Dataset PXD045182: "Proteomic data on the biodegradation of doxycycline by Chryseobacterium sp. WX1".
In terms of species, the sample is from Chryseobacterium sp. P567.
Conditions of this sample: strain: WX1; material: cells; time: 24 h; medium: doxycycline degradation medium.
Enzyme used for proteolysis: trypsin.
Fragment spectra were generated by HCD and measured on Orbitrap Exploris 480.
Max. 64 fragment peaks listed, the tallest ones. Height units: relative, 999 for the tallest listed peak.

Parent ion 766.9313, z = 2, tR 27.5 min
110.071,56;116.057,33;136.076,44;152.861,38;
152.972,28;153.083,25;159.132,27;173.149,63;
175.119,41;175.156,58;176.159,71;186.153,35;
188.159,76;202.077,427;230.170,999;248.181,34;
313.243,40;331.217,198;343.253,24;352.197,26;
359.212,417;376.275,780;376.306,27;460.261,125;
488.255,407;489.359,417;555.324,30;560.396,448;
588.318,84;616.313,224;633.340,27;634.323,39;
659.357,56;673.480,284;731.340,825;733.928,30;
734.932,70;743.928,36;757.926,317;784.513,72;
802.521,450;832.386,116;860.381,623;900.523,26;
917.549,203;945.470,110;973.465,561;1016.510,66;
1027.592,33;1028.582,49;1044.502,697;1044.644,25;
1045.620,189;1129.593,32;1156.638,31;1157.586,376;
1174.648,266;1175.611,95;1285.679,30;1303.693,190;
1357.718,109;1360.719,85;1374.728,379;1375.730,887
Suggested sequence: [TMT6plex]-EEQDELALK[TMT6plex] (99%)
Modified residues: a TMT 6/10/11-plex tag on the N-terminus and a TMT 6/10/11-plex tag on K9
Molecular formula: C61[13C]8H115N13[15N]2O23
Mass error: -1.2 ppm
Backbone bonds with an ion: 8 of 8
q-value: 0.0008
Protein: Acetyl-CoA acetyltransferase (AOB46_08315, A0A0N0ZV48)
Protein positions: 191-199
Matched peaks: 230.170 -> whole tag, 331.217 -> a(1), 359.212 -> b(1), 376.275 -> y(1), 460.261 -> a(2), 488.255 -> b(2), 489.359 -> y(2), 560.396 -> y(3), 588.318 -> a(3), 616.313 -> b(3), 673.480 -> y(4), 731.340 -> b(4), 757.926 -> precursor-H2O++, 784.513 -> y(5)-H2O, 802.521 -> y(5), 832.386 -> a(5), 860.381 -> b(5), 900.523 -> y(6)-NH3, 917.549 -> y(6), 945.470 -> a(6), 973.465 -> b(6), 1016.510 -> a(7), 1027.592 -> y(7)-H2O, 1028.582 -> y(7)-NH3, 1044.502 -> b(7), 1129.593 -> a(8), 1156.638 -> y(8)-H2O, 1157.586 -> b(8), 1174.648 -> y(8)